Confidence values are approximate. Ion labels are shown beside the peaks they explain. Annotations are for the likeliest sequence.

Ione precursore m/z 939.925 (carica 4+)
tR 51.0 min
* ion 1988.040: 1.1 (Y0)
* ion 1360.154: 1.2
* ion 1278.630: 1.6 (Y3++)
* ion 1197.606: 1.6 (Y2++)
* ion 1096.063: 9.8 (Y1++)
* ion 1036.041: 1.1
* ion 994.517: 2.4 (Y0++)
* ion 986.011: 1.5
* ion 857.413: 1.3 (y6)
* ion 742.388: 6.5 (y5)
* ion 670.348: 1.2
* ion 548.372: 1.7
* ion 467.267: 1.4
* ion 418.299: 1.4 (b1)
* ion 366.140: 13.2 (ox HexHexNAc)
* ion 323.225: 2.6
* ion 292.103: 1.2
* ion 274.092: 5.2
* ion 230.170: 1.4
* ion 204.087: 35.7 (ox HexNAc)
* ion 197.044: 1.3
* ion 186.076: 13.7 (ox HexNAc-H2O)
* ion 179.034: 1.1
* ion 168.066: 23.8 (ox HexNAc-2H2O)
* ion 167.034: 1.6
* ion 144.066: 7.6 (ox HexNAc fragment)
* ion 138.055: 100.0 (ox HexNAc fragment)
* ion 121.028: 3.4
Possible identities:
1) (+304.21)-LANLTQGEDQYYLR plus an N-glycan near 1769 Da; its composition is open (0.90)
Observed mass: 3755.671 Da

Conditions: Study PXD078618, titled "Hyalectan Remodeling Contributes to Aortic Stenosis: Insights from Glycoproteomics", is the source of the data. Taxon: Homo sapiens. Sample details: material: aortic valve leaflet; extract: guanidine HCl extract, glycopeptide enriched (HILIC-Z); multiplexed groups: control valve, noncalcified and calcified regions of diseased valve, pooled reference. Enzymatic digestion was performed using trypsin. The instrument in this experiment was Orbitrap Ascend; ions were fragmented by HCD.